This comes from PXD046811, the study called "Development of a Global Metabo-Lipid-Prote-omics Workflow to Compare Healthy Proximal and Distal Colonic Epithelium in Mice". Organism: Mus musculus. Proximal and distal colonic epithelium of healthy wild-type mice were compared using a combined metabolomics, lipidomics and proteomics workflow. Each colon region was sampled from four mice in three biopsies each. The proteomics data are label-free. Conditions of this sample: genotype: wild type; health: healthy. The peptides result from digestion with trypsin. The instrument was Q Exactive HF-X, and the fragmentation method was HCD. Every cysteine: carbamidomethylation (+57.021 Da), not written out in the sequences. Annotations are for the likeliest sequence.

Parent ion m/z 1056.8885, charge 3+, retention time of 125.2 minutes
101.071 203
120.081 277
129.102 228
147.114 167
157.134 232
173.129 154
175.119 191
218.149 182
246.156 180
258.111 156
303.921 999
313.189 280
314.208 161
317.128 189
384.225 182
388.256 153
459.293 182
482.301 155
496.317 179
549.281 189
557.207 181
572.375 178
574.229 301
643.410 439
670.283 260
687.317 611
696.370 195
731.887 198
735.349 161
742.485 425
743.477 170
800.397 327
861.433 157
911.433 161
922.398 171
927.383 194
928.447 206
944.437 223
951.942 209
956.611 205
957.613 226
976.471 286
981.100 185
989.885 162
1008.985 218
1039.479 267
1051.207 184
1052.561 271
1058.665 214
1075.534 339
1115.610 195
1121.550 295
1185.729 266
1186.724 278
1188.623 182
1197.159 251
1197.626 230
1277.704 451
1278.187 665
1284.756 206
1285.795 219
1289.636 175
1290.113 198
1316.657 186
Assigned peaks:
- y1, 175.119
- y2, 246.156
- y9, 976.471
- y10, 1075.534
- y11, 1188.623
- y20++, 1115.610
- b3, 317.128
- prec-NH3+++, 1051.207
- immonium Q, 101.071
- immonium F, 120.081
Match: MANQFALYKPVTDLFLQLVDSGKVDEAR
Reliability: 0.90
PTMs: none; Calculated monoisotopic mass: 3167.6325 Da; Precursor error: +3.5 ppm; Explained intensity: 14%; Bonds covered: 7 of 27; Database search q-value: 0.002; Protein match: Leucine-rich PPR motif-containing protein, mitochondrial (Lrpprc, Q6PB66); Residues the ladder does not order: M1-N3, Q4-Y8, K9-Q17, D20-E26